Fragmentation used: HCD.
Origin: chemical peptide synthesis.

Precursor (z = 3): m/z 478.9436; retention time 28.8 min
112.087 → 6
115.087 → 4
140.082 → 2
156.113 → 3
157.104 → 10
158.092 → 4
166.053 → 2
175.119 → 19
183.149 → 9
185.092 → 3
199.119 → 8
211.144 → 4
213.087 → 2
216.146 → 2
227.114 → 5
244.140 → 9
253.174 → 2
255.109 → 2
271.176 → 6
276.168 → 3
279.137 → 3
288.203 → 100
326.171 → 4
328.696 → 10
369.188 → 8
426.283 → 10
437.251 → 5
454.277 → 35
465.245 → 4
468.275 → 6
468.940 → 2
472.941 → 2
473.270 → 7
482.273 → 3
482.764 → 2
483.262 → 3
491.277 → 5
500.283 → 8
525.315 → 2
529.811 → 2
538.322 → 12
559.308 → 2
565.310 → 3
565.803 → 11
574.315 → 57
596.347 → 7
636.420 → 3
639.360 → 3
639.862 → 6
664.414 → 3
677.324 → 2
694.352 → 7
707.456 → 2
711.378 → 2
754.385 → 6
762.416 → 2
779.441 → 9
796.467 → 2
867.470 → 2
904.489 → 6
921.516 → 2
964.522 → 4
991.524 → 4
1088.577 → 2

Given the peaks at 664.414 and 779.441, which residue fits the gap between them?
The match is aspartate (D): gap 115.027, residue mass 115.027.

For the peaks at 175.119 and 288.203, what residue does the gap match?
That is a gap of 113.084, so it matches leucine or isoleucine (L/I) (residue mass 113.084).

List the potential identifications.
RSPLPIDRPDLR (very strong, 99%)

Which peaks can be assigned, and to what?
* 175.119 = y1
* 288.203 = y2
* 500.283 = y4
* 328.696 = y5++
* 491.277 = y8++
* 596.347 = y10++
* 639.862 = y11++
* 244.140 = b2
* 454.277 = b4
* 276.168 = b5++
* 664.414 = b6
* 779.441 = b7
* 468.275 = b8++
* 574.315 = b10++
* 158.092 = y1-NH3
* 271.176 = y2-NH3
* 482.273 = y4-H2O
* 639.360 = y5-NH3
* 754.385 = y6-NH3
* 867.470 = y7-NH3
* 964.522 = y8-NH3
* 482.764 = y8-NH3++
* 227.114 = b2-NH3
* 437.251 = b4-NH3
* 762.416 = b7-NH3
* 565.310 = b10-H2O++
* 565.803 = b10-NH3++
* 216.146 = a2
* 426.283 = a4
* 636.420 = a6
* 472.941 = prec-H2O+++
* 473.270 = prec-NH3+++
* 183.149 = int PL-CO
* 185.092 = int SP
* 211.144 = int PL
* 213.087 = int PD
* 326.171 = int PID
* 369.188 = int DRP
* 694.352 = int PIDRPD
* 112.087 = Imm-R-NH3